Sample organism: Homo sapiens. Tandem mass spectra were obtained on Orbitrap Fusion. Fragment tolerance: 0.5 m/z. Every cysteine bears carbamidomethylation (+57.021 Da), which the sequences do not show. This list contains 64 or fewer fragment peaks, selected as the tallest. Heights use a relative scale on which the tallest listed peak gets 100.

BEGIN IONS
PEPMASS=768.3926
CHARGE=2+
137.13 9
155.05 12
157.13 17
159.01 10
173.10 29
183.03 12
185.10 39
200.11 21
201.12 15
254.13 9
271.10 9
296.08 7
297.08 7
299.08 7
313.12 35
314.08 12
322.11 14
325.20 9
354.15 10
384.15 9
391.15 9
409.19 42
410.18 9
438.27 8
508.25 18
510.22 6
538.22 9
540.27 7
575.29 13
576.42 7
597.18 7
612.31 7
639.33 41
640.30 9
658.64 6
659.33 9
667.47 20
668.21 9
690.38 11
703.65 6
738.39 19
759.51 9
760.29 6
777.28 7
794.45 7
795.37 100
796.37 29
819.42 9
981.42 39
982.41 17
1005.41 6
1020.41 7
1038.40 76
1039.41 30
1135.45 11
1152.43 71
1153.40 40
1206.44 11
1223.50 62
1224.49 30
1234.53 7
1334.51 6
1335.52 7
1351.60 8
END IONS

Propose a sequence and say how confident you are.
LAQANGWGVMVSHR[Label:13C(6)15N(4)]
Estimated confidence: 0.99
Lower-ranked matches: -

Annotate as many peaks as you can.
322.11 = y2, 409.19 = y3, 508.25 = y4, 639.33 = y5, 738.39 = y6, 795.37 = y7, 981.42 = y8, 1038.40 = y9, 1152.43 = y10, 1223.50 = y11, 612.31 = y11^2, 313.12 = b3, 384.15 = b4, 391.15 = y3-18, 777.28 = y7-18, 1020.41 = y9-18, 1135.45 = y10-17, 1206.44 = y11-17, 296.08 = b3-17, 538.22 = b6-17, 157.13 = a2, 185.10 = y1 or b2, 667.47 = y12-18^2 or b13-18^2, 759.51 = parent-18^2, 159.01 = imm. W, 410.18 = y3 isotope, 640.30 = y5 isotope, 796.37 = y7 isotope, 982.41 = y8 isotope, 1039.41 = y9 isotope, 1153.40 = y10 isotope, 1224.49 = y11 isotope

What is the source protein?
Alpha-enolase (ENO1, P06733), residues 359 to 372.

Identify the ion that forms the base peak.
The ion y7 accounts for m/z 795.37: the last 7 residues (GVMVSHR), charge 1+.